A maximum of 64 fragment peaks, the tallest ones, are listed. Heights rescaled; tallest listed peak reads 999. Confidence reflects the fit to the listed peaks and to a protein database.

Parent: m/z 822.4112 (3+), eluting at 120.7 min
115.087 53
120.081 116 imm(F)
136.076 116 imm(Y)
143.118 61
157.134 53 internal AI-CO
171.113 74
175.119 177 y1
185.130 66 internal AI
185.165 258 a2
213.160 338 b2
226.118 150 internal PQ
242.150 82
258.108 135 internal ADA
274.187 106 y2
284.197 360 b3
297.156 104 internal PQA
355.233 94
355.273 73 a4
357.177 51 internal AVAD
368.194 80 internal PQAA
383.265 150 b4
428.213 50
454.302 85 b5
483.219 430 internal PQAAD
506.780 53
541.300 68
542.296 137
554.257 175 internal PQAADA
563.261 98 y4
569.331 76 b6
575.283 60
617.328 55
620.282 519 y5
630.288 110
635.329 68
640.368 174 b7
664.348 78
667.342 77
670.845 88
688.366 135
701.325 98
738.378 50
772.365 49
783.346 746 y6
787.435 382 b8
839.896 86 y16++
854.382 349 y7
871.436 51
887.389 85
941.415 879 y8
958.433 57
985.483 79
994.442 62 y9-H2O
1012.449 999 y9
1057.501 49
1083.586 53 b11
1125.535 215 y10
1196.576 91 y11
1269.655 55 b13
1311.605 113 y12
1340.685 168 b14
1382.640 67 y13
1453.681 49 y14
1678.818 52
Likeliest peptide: LVAVADAFPQAADAIASAYGC[+57.0215]EVR (99%)
Mods: carbamidomethylation on C21
Monoisotopic mass: 2464.2057 Da
Mass error: +2.5 ppm
Intensity explained: 81%
Cleavages seen: 20 of 23
Order not fixed by the main ion series: L1-V2, P9-Q10, C21-E22
Further peaks fit a co-eluting peptide: VAAIIIEPVQGEGGFYSAPAAFMK, 3+, precursor 822.76. Ions: b2 171.113, b3 242.150, b4 355.233, y6 664.348, y9 985.483

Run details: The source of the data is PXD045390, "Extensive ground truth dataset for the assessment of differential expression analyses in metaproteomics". Proteolysis was carried out with trypsin. Instrument: Orbitrap Exploris 480, HCD.